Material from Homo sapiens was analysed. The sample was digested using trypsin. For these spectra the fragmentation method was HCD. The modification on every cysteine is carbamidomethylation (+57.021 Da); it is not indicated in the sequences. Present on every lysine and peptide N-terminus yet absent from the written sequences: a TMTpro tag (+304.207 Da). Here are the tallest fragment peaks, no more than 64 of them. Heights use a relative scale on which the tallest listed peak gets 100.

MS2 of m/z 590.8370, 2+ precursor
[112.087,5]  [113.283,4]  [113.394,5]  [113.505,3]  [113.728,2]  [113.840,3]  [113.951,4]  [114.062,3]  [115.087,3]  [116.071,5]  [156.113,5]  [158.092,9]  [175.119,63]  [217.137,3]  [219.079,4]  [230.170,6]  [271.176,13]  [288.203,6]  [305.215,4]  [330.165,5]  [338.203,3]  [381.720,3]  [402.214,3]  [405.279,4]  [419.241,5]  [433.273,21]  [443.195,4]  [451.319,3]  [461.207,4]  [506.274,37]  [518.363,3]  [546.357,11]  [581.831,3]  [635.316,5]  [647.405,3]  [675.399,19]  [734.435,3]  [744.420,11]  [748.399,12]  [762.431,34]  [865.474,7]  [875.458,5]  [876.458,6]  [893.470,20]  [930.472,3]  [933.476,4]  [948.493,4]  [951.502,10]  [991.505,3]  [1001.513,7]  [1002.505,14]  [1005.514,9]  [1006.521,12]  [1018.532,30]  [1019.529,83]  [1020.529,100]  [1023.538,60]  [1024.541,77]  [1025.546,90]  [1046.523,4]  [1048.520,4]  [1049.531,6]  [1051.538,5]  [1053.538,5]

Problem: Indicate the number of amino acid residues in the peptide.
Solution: Residues: 7.

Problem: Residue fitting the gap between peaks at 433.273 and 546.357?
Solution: The residue mass of leucine or isoleucine (L/I) is 113.084, which matches the gap of 113.084.

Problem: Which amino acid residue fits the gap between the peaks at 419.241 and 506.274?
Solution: The residue matching the gap of 87.033 is serine (S), residue mass 87.032.

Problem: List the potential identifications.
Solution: QLESMIR
Conf.: high, 99%

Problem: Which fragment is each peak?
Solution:
immonium R-17: 112.087
y1-17: 158.092
y1: 175.119
y2-17: 271.176
y2: 288.203
cleaved tag: 305.215
internal LES: 330.165
y3-17: 402.214
a1: 405.279
y3: 419.241
b1: 433.273
internal LESM: 461.207
y4: 506.274
a2: 518.363
b2: 546.357
prec-18(2+): 581.831
y5: 635.316
a3: 647.405
b3: 675.399
a4: 734.435
b4-18: 744.420
y6: 748.399
b4: 762.431
a5: 865.474
b5-18: 875.458
b5: 893.470

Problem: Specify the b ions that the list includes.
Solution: b1, b2, b3, b4 and b5.

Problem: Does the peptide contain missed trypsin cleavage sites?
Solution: Missed cleavages: none.

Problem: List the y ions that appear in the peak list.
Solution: y1, y2, y3, y4, y5 and y6.